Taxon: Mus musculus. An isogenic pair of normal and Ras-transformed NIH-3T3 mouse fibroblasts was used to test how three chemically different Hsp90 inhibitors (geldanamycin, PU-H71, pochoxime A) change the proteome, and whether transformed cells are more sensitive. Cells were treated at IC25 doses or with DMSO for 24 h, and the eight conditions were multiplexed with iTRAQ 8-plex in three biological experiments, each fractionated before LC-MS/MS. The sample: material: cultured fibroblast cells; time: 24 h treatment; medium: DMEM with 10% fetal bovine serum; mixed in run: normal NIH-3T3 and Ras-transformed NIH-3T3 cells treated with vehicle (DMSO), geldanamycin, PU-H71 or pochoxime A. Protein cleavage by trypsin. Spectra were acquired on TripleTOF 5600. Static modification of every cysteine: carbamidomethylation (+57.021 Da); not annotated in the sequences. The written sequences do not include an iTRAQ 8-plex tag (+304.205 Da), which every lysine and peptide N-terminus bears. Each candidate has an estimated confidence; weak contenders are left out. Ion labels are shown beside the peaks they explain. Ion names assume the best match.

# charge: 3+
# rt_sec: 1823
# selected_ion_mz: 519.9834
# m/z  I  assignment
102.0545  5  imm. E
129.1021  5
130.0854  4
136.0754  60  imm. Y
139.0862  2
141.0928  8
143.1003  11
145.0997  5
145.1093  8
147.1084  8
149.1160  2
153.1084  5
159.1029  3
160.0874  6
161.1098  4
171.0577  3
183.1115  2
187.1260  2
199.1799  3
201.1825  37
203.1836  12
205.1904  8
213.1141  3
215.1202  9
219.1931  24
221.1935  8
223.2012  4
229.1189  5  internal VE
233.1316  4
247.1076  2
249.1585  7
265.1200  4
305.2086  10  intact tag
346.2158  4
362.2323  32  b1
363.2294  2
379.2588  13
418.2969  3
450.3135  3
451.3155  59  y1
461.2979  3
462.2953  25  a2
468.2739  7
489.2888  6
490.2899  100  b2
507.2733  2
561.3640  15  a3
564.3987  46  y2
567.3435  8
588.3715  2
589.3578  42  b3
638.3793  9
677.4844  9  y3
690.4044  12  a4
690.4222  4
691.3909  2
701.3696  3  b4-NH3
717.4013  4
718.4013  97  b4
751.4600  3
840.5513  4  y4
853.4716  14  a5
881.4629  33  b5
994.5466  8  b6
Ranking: {"GQVEYLLK": "99%"}
PTMs: only the fixed ones
Molecular formula: C58[13C]14H120N16[15N]2O19
Calculated monoisotopic mass: 1556.9388 Da
Precursor error: -6.7 ppm
Explained intensity: 68%
Backbone bonds with an ion: 7 of 7
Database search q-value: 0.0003
Neutral mass: 1556.928 Da
Order not shown by the fragments: none